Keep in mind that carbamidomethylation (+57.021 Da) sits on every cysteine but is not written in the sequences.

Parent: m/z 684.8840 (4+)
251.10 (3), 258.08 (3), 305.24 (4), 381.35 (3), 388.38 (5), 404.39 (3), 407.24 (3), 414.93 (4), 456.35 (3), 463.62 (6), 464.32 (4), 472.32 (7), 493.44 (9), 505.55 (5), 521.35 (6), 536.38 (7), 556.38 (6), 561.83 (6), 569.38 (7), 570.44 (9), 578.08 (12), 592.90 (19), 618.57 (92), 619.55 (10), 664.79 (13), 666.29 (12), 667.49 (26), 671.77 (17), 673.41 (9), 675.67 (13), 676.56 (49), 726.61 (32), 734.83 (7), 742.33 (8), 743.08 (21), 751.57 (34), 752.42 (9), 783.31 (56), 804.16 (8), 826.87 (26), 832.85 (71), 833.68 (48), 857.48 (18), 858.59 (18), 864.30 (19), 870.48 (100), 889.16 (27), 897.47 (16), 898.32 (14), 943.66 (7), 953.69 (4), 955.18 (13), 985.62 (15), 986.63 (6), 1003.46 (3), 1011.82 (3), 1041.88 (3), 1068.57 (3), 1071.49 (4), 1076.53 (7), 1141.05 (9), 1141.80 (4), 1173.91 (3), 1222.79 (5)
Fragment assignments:
mz,ion
258.08,y2-NH3
388.38,y3
414.93,b7^2
472.32,b8^2
493.44,y8^2
536.38,b9^2
561.83,y9^2
569.38,b5-NH3
618.57,y10^2
675.67,y11^2
726.61,y12^2
751.57,b13^2
783.31,y13^2
857.48,y7
864.30,b22^3 or y22-H2O^3
870.48,y22^3
897.47,y15^2
943.66,b8
955.18,y16^2
985.62,y8
986.63,y8 13C
1011.82,y17^2
1071.49,b9
1141.05,y19^2
1222.79,b21-H2O^2
Candidate sequences: {"KISKEELDQTLTDLHKENLLLQK": "99%"}
Mods: none
Mass error: -0.0 ppm
Share of listed intensity explained: 49%
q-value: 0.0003
Protein's organism: Staphylococcus aureus
Order taken from the database: I2-K4, E17-L20, L21-K23

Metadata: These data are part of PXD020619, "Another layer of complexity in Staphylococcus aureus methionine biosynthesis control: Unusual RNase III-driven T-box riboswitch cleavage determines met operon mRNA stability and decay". Biological source: Staphylococcus aureus subsp. aureus str. Newman. Experimental condition: strain: Newman; material: cells; medium: chemically defined medium without methionine; treatment: methionine addition after methionine deprivation; dose: 10 mM methionine. Proteins were cut into peptides with trypsin. Fragment tolerance: 0.5 m/z.